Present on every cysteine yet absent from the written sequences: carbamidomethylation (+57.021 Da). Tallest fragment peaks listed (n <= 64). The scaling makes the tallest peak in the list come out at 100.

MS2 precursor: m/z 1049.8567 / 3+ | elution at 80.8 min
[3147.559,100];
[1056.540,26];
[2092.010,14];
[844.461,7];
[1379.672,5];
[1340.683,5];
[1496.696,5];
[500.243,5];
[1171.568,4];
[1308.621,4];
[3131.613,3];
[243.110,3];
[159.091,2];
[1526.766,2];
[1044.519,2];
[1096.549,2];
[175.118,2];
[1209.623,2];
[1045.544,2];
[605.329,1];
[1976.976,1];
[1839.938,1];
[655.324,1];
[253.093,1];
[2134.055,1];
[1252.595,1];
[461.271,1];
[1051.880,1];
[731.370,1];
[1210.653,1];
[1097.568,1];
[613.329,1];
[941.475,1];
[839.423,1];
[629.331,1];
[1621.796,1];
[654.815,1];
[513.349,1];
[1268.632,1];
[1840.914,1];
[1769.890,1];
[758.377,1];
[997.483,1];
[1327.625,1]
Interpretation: VREDLPEGTVIMWLEAHDPDLGQSGQVR, 99%
Mods: none; Molecular formula: C136H215N39O45S; Theoretical neutral mass: 3146.5455 Da; Intensity explained: 86%; Organism: Homo sapiens; Measured neutral mass: 3146.548 Da
Interpreted peaks:
y1 +R 175.118
y7 731.370
y8 +L 844.461
y10 +PD 1056.540
y11 +D 1171.568
y12 +H 1308.621
y12^2+ 654.815
y13 +A 1379.672
y15 +LE 1621.796
b4 500.243
b5 +L 613.329
b7 +PE 839.423
b9 +GT 997.483
b10 +V 1096.549
b11^2+ +I 605.329
b12 +M 1340.683
b13 +W 1526.766
b16 +LEA 1839.938
b17 +H 1976.976
b18 +D 2092.010
y9-18 941.475
y19-17 2134.055
parent 3147.559
int. HD 253.093
immonium W 159.091

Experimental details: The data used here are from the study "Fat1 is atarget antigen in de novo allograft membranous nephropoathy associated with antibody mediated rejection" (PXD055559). The sample was obtained from Homo sapiens. Sample conditions: material: kidney allograft glomeruli (laser-microdissected, FFPE). The proteins had been digested by trypsin. What were the spectra measured on? Q Exactive.